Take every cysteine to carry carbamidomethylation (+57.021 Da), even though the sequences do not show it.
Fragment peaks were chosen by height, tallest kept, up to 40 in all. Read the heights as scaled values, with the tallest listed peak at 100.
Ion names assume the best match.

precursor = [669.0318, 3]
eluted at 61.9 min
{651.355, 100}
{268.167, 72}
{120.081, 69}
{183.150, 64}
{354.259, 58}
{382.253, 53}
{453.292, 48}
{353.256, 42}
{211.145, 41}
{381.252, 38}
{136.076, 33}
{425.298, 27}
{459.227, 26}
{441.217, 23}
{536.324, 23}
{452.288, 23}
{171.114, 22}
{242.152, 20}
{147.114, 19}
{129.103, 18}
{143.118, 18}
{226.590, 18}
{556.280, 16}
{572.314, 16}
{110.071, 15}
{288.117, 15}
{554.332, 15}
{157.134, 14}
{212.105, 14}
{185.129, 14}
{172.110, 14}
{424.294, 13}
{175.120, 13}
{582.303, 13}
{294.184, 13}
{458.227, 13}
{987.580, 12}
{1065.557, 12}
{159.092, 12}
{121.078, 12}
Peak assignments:
110.07 → Imm-H
120.08 → Imm-F
129.10 → y1-H2O
147.11 → y1
157.13 → a2
185.13 → b2
294.18 → y2
1065.56 → y9
Possible identities:
#1 LAVHAHPTLSEVVDELFK [60%]
Neutral mass: 2004.074 Da

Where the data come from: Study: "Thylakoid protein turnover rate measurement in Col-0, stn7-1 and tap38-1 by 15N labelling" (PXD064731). Sample species: Arabidopsis thaliana. Sample conditions: strain: Col-0; genotype: wild type; treatment: 15N metabolic labelling. Proteolysis: trypsin. Measured on Orbitrap Exploris 240 (HCD).